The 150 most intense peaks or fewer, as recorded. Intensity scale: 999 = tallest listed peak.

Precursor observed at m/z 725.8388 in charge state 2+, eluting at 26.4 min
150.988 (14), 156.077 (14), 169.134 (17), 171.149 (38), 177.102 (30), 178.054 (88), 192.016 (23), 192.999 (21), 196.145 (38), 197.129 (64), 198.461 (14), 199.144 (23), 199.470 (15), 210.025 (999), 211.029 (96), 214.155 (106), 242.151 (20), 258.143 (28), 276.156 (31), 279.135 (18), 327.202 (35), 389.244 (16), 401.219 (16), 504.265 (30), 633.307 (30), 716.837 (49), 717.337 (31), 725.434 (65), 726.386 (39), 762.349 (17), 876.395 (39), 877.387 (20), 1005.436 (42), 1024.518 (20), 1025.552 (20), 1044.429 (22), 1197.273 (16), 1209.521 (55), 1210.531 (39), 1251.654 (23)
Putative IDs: {"QIGFENEEDIEK": "confident"}
Modified residues: none | Calculated monoisotopic mass: 1449.6624 Da | Precursor mass error: +0.5 ppm | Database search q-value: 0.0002 | Precursor neutral mass: 1449.663 Da | Order not fixed by the main ion series: Q1-I2, G3-F4, E11-K12
Annotation:
- a2, 214.16
- b2, 242.15
- y2-18, 258.14
- y2, 276.16
- y3, 389.24
- y4, 504.27
- y5, 633.31
- p-18(2+), 716.84
- p-18(2+) M+1, 717.34
- y6, 762.35
- y7, 876.40
- y8, 1005.44
- b9-18, 1044.43
- y10, 1209.52
- y10 M+1, 1210.53

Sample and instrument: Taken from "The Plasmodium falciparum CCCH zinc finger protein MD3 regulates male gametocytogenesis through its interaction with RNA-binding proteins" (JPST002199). The sample: organism: Plasmodium falciparum. The protease used was trypsin. Peptide fragmentation: HCD.